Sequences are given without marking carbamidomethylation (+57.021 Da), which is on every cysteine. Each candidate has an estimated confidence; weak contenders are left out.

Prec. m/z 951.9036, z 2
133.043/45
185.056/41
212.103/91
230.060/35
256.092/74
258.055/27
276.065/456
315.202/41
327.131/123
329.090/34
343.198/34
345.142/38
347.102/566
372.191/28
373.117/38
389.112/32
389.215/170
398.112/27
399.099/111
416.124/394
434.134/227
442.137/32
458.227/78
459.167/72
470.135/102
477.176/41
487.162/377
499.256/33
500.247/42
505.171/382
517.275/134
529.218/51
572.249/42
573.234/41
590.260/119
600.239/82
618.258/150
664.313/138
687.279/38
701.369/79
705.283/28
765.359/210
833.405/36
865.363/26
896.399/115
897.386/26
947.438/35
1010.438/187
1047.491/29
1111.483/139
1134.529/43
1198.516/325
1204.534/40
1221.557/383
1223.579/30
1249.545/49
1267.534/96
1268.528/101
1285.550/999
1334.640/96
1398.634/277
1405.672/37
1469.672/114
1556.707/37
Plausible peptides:
#1 CDASAISSTNMTM(ox)QNQK (confident)
Modifications: oxidation on M13
Formula: C72H123N23O31S3
Theoretical neutral mass: 1901.7917 Da
Mass error: +0.5 ppm
Explained intensity: 82%
Residues the ladder does not order: C1-D2, N15-K17
Labelled peaks:
* 133.043 = a1
* 258.055 = b2-H2O
* 276.065 = b2
* 329.090 = b3-H2O
* 343.198 = int(ASAI)
* 345.142 = int(DASA)
* 347.102 = b3
* 372.191 = y3-NH3
* 389.215 = y3
* 416.124 = b4-H2O
* 434.134 = b4
* 477.176 = a5
* 487.162 = b5-H2O
* 500.247 = y4-NH3
* 505.171 = b5
* 517.275 = y4
* 590.260 = a6
* 600.239 = b6-H2O
* 618.258 = b6
* 664.313 = y5
* 687.279 = b7-H2O
* 705.283 = b7
* 765.359 = y6
* 896.399 = y7
* 1010.438 = y8
* 1047.491 = y9-CH4SO
* 1111.483 = y9
* 1198.516 = y10
* 1221.557 = y11-CH4SO
* 1267.534 = y11-H2O
* 1268.528 = y11-NH3
* 1285.550 = y11
* 1334.640 = y12-CH4SO
* 1398.634 = y12
* 1405.672 = y13-CH4SO
* 1469.672 = y13
* 1556.707 = y14

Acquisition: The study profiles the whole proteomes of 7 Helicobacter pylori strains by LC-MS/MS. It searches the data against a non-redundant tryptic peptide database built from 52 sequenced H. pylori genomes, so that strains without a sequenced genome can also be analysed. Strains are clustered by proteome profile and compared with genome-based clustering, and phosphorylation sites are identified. Recorded for this sample: organism: Helicobacter pylori. Cleavage enzyme: trypsin.